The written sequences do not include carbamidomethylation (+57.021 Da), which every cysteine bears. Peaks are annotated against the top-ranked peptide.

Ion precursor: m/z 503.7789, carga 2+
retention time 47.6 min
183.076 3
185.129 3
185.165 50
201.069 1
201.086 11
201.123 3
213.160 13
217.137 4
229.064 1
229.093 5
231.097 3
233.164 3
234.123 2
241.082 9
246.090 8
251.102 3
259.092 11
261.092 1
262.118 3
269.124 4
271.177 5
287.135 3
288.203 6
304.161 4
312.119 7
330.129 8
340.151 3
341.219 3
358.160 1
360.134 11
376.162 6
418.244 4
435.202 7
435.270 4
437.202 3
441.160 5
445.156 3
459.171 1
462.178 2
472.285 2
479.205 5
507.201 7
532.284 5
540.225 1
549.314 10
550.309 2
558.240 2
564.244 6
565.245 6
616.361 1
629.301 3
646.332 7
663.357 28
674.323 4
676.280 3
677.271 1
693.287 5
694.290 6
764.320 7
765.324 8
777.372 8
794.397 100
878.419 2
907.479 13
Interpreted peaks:
- 185.165: a(2)
- 213.160: b(2)
- 229.093: int(NN)
- 234.123: int(NF-CO)
- 246.090: int(MN)
- 262.118: int(NF)
- 271.177: y(2)-NH3
- 288.203: y(2)
- 360.134: int(MNN)
- 376.162: int(NNF)
- 418.244: y(3)-NH3
- 435.270: y(3)
- 507.201: int(MNNF)
- 532.284: y(4)-NH3
- 549.314: y(4)
- 646.332: y(5)-NH3
- 663.357: y(5)
- 777.372: y(6)-NH3
- 794.397: y(6)
- 907.479: y(7)
Likeliest peptide: VIMNNFIR, probability 0.99
Precursor mass error: +0.3 ppm
Matched intensity: 63%
Cleavages seen: 6 of 7
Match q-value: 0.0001
Source protein: Clathrin heavy chain (LMXM_36_1630, E9AST4)
Residues: 519-526
Stretches of unproven order: I7-R8
Apparently also in the isolation window: EAEEVALAEEMER, 3+, precursor 502.56. Ions: b(2) 201.086, y(2) 304.161, b(3) 330.129, y(3) 435.202, b(4) 459.171, b(5) 558.240, y(4) 564.244, y(5) 693.287, y(6) 764.320

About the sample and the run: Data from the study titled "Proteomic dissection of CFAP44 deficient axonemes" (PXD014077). The specimen is from Leishmania mexicana MHOM/GT/2001/U1103. Cleavage enzyme: trypsin. Instrument: Q Exactive, HCD.